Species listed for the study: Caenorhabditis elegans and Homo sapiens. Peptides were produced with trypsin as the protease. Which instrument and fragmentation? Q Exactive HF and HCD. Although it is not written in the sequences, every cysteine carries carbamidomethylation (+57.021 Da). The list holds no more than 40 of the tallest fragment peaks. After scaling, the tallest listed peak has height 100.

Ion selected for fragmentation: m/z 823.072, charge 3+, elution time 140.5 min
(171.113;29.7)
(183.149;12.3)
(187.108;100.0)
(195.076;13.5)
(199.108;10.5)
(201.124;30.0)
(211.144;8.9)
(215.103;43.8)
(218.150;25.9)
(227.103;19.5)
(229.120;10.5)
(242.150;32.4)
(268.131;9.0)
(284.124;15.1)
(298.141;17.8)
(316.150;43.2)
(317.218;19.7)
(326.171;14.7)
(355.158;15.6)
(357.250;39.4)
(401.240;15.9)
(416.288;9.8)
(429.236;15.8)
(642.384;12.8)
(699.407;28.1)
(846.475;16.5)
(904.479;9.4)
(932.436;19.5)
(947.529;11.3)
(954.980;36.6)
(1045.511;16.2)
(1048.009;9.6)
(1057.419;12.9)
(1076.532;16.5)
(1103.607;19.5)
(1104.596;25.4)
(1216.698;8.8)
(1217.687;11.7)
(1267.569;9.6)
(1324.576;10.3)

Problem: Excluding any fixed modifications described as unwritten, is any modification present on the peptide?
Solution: No, none to report.

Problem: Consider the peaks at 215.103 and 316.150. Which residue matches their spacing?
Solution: Delta = 101.047; match: threonine (T) (residue mass 101.048).

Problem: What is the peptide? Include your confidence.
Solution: DVTGWGENDRGVSFTFGPEVVAK
Match confidence: very high, 99%
Could also be: -

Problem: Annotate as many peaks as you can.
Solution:
y2 218.150
y3 317.218
y4 416.288
y6 642.384
y7 699.407
y8 846.475
y9 947.529
y18^2 954.980
y19^2 1048.009
y20^2 1076.532
b2 215.103
b3 316.150
y2-17 201.124
b3-18 298.141
b4-18 355.158
a2 187.108
int VA 171.113
int PE-28 199.108
int PE 227.103
int EV 229.120
int GPE 284.124
int PEV 326.171

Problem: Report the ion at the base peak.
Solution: Peak m/z 187.108 -> a2: the first 2 residues (DV), charge 1+, minus CO.

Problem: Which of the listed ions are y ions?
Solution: y2, y3, y4, y6, y7, y8, y9, y18, y19 and y20.

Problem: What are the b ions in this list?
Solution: b2 and b3.